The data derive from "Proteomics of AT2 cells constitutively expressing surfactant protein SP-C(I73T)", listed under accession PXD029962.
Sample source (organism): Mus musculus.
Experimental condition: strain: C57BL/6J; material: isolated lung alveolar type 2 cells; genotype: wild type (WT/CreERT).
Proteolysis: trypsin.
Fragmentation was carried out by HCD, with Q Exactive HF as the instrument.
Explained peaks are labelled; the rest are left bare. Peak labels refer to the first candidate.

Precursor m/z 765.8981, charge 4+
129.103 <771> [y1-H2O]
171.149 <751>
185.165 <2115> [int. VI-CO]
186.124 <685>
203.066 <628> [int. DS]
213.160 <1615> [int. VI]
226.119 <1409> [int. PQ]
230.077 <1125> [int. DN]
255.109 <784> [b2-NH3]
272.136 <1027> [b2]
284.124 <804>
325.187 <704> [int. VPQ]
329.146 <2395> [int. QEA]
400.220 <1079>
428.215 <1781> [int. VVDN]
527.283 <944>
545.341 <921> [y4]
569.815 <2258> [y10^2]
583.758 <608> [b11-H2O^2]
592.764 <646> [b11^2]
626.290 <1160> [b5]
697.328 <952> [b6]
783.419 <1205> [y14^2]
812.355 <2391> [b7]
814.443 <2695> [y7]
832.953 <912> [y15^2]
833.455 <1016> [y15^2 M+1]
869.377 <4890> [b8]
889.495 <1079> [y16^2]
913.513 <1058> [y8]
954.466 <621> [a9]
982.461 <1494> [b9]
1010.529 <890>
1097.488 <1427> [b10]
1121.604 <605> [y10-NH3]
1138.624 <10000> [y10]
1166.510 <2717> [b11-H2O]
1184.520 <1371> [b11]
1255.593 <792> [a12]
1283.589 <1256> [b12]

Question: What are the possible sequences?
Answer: DRPQEADGIDSVIVVDNVPQVGPDRLEK
ID confidence: very strong

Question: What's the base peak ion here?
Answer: m/z 1138.624 corresponds to y10, i.e. the last 10 residues (PQVGPDRLEK), charge 1+.